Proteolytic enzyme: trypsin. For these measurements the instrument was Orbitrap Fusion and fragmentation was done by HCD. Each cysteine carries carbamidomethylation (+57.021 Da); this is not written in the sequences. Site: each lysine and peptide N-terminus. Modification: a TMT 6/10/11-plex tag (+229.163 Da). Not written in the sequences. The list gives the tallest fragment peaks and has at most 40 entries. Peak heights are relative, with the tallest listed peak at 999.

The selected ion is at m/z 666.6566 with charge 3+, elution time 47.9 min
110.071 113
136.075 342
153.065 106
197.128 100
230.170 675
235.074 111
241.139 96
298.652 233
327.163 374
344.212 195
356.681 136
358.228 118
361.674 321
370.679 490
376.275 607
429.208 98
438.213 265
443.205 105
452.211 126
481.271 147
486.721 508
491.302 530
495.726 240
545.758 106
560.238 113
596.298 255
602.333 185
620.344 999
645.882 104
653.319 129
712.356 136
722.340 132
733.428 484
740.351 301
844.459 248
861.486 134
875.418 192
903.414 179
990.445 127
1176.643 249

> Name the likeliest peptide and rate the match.
* NHDGSYSM[+15.9949]QIEDK (confidence 99%)

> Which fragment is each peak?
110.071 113 Imm-H
136.075 342 Imm-Y
153.065 106 n/a
197.128 100 n/a
230.170 675 intact tag
235.074 111 int. SM[+15.9949]
241.139 96 b2(2+)
298.652 233 b3(2+)
327.163 374 b4(2+)
344.212 195 b1
356.681 136 n/a
358.228 118 n/a
361.674 321 b5-18(2+)
370.679 490 b5(2+)
376.275 607 y1
429.208 98 n/a
438.213 265 n/a
443.205 105 b6-18(2+)
452.211 126 b6(2+)
481.271 147 b2
486.721 508 b7-18(2+)
491.302 530 y2
495.726 240 b7(2+)
545.758 106 n/a
560.238 113 b8-18(2+)
596.298 255 b3
602.333 185 y3-18
620.344 999 y3
645.882 104 n/a
653.319 129 b4
712.356 136 a5
722.340 132 b5-18
733.428 484 y4
740.351 301 b5
844.459 248 y5-17
861.486 134 y5
875.418 192 a6
903.414 179 b6
990.445 127 b7
1176.643 249 n/a

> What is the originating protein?
Methylcrotonoyl-CoA carboxylase subunit alpha, mitochondrial (MCCC1, Q96RQ3), residues 569 to 581.

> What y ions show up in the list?
y1, y2, y3, y4 and y5.

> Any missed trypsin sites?
It has none.

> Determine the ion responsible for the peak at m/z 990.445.
The peak at m/z 990.445 is the ion b7, which here means the first 7 residues (NHDGSYS), charge 1+.